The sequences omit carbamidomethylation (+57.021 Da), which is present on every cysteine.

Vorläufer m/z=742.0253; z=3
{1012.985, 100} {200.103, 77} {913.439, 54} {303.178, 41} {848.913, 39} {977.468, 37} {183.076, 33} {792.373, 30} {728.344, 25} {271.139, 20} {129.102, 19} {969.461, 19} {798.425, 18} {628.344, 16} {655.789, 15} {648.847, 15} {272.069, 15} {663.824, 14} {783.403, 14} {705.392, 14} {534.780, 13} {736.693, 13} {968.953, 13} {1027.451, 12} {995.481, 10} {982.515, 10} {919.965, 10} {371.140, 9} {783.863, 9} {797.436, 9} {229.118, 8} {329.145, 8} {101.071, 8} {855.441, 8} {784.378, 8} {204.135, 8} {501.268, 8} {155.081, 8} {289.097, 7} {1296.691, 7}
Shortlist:
1) AQAQELQEEEERPGAGAASPR 99%
Molecular formula: C90H146N30O36
Mass error: +1.1 ppm
Backbone bonds with an ion: 9 of 20
Protein: IQ motif and SEC7 domain-containing protein 3 (IQSEC3, Q9UPP2)
Location: 241-261
Observed mass: 2223.054 Da
Stretches of unproven order: A1-Q2, E11-R12, P13-R21
Peaks accounted for:
y9+: 783.403
y11++: 534.780
y13++: 663.824
y14++: 728.344
y15++: 792.373
y16++: 848.913
y17++: 913.439
y18++: 977.468
y19++: 1012.985
b2+: 200.103
b3+: 271.139
y15-NH3++: 783.863
y18-NH3++: 968.953
b2-NH3+: 183.076
int PG: 155.081
int AQE: 329.145
imm Q: 101.071
y18-NH3++ M+1: 969.461

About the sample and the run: Source organism: Homo sapiens. Experimental condition: material: brain tissue; clinical group: idiopathic Parkinson's disease. Cleaved with trypsin. The instrument in this experiment was Q Exactive HF; ions were fragmented by HCD.